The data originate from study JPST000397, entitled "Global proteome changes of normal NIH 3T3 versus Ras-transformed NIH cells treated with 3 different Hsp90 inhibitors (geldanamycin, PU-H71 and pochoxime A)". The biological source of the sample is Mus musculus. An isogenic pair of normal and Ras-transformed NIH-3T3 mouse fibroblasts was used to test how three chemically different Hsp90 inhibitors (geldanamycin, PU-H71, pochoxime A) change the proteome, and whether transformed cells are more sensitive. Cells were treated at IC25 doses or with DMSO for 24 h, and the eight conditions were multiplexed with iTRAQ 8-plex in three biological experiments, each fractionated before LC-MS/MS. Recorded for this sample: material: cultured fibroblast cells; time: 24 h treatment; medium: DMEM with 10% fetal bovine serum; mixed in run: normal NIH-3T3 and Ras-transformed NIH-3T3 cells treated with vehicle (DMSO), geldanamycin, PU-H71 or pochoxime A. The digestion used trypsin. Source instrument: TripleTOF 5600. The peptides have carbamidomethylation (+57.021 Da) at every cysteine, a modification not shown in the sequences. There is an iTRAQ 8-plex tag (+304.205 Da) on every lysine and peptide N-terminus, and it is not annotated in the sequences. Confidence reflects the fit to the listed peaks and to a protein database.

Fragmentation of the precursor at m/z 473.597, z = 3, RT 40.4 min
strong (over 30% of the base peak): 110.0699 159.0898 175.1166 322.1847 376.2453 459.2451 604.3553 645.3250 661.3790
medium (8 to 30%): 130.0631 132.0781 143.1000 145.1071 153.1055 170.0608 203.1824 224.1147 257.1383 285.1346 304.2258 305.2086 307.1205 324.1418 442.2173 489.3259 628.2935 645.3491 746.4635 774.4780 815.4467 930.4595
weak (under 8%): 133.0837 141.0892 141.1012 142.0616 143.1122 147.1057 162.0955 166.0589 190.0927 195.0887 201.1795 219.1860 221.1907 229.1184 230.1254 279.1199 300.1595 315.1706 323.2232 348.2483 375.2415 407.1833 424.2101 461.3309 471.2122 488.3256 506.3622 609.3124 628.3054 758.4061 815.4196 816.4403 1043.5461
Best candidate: ALDGLWHFR
Match confidence: very high
PTMs: only the fixed ones | Chemical formula: C60[13C]7H99N18[15N]O15 | Share of listed intensity explained: 72% | Source protein: Beta-glucuronidase (Gusb, P12265) | Observed mass: 1417.769 Da | Order not shown by the fragments: none
Marked peaks: 376.2453 is b1; 159.0898 is Imm-W; 459.2451 is y3; 645.3250 is y4; 661.3790 is b4; 110.0699 is Imm-H; 175.1166 is y1; 604.3553 is b3; 322.1847 is y2; 324.1418 is internal WH; 930.4595 is y7; 442.2173 is y3-NH3; 257.1383 is internal HF-CO; 305.2086 is cleaved tag; 489.3259 is b2; 285.1346 is internal HF; 774.4780 is b5; 746.4635 is a5; 628.2935 is y4-NH3; 348.2483 is a1; 471.2122 is internal WHF; 230.1254 is y3^2; 758.4061 is y5; 461.3309 is a2; 815.4196 is y6; 229.1184 is internal LD; 1043.5461 is y8